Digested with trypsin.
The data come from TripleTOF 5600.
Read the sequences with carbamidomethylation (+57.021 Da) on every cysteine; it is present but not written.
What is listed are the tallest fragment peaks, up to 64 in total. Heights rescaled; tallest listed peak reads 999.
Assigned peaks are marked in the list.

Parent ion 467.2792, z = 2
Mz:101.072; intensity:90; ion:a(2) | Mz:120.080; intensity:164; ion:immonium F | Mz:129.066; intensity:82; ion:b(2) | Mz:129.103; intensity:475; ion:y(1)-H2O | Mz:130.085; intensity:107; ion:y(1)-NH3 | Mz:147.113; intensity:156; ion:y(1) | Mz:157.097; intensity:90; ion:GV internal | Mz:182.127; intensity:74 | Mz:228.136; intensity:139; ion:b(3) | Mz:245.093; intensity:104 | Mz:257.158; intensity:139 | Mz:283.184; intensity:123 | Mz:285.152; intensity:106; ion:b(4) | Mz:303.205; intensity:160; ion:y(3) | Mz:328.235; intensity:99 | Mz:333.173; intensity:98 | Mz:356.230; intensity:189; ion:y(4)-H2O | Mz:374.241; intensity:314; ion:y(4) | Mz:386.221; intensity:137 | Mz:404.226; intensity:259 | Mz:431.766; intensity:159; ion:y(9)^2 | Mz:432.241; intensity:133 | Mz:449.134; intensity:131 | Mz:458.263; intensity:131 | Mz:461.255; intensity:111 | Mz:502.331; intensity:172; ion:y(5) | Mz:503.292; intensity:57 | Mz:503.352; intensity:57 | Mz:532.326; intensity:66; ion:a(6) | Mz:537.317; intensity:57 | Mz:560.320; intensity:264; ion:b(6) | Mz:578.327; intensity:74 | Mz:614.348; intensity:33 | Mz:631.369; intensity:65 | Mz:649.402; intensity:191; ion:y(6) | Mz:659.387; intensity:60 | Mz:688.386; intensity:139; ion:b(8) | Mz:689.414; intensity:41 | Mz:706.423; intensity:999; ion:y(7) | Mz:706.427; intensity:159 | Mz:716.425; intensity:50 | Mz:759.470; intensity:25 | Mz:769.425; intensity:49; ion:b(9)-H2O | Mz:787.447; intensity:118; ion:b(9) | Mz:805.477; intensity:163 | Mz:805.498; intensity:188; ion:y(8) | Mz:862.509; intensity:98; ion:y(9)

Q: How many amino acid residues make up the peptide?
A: It has 10 residues.

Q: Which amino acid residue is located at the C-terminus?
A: K, lysine.

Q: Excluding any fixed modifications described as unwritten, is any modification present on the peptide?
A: No, none.

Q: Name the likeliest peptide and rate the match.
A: AGVGFKAGVK
Estimated probability: 0.99

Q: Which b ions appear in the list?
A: b2, b3, b4, b6, b8 and b9.

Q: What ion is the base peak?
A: That's y(7) at m/z 706.423, in other words the last 7 residues (GFKAGVK), charge 1+.

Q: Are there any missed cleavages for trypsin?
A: 1 altogether: after K6.